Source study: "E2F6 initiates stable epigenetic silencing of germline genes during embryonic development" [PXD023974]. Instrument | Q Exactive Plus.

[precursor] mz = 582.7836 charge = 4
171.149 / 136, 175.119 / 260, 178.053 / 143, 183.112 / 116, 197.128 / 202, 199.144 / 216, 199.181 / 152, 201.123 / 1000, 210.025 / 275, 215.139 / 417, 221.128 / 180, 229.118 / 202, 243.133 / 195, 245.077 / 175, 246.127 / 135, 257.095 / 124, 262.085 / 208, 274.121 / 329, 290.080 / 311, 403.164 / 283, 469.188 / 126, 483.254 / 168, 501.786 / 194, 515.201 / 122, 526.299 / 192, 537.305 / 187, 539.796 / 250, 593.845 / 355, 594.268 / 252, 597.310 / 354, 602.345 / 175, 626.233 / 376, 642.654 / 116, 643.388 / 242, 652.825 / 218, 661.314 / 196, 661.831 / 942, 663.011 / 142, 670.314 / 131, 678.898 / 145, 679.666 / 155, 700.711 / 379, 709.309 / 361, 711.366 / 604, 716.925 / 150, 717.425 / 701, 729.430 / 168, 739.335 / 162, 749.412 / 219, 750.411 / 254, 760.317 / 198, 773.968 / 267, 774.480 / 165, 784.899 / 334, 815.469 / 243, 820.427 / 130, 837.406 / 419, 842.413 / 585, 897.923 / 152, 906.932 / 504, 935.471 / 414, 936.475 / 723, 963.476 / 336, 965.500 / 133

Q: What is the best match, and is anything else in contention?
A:
  LC(+57.02)ELEDFVEDLKKDSSSTGR 0.99

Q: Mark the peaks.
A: 661.831 = y12 2+, 711.366 = y13 2+, 842.413 = y15 2+, 906.932 = y16 2+, 837.406 = y8, 709.309 = y7, 597.310 = y11 2+, 963.476 = y17 2+, 784.899 = y14 2+, 274.121 = b2, 403.164 = b3, 175.119 = y1, 539.796 = y10 2+, 652.825 = y12-H2O 2+, 760.317 = b6, 483.254 = y9 2+, 897.923 = y16-H2O 2+, 246.127 = a2, 965.500 = y9, 642.654 = y17 3+

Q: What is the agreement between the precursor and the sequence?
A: Error in ppm: +4.4 (calculated m/z 582.7811).